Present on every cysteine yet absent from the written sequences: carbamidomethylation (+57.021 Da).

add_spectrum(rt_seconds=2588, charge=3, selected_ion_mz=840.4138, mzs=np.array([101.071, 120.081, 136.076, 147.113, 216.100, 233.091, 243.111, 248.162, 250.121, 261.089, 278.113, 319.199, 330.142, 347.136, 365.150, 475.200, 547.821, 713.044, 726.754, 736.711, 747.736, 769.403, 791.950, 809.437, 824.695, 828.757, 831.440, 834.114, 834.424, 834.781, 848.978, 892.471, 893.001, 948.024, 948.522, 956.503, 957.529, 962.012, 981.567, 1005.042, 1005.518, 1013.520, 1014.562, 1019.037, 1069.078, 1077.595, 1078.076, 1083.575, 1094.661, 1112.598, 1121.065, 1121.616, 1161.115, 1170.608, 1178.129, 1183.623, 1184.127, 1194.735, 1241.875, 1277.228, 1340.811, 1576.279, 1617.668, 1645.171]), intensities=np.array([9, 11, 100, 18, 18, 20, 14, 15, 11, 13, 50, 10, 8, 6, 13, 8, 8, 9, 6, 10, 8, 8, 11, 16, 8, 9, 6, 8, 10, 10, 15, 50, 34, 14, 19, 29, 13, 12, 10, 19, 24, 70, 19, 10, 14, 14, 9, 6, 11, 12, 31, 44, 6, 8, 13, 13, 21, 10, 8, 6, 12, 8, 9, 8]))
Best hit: YNSQNQSNNQFVLYRITEATK with an M+1 precursor, probability 90%
Modifications: none
Chemical formula: C109H168N32O37
Theoretical neutral mass: 2517.2248 Da
Bonds covered: 9 of 20
Source protein: Kininogen-1 (KNG1, P01042)
Location: 44-64
Fragment matches: {"101.07": "immonium Q", "120.08": "immonium F", "136.08": "immonium Y", "147.11": "y1", "216.10": "internal SQ", "243.11": "internal QN", "248.16": "y2", "250.12": "a2", "261.09": "b2-NH3", "278.11": "b2", "319.20": "y3", "330.14": "internal NSQ", "347.14": "b3-H2O", "365.15": "b3", "475.20": "b4-H2O", "547.82": "y9^2", "892.47": "y15^2", "956.50": "y16^2", "1013.52": "y17^2", "1077.60": "y9-NH3", "1121.07": "y19^2"}

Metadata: Taxon: Homo sapiens. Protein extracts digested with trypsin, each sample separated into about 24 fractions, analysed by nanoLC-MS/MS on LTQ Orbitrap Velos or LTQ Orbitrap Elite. The peptides come from proteins digested with trypsin. Precursors were fragmented using HCD.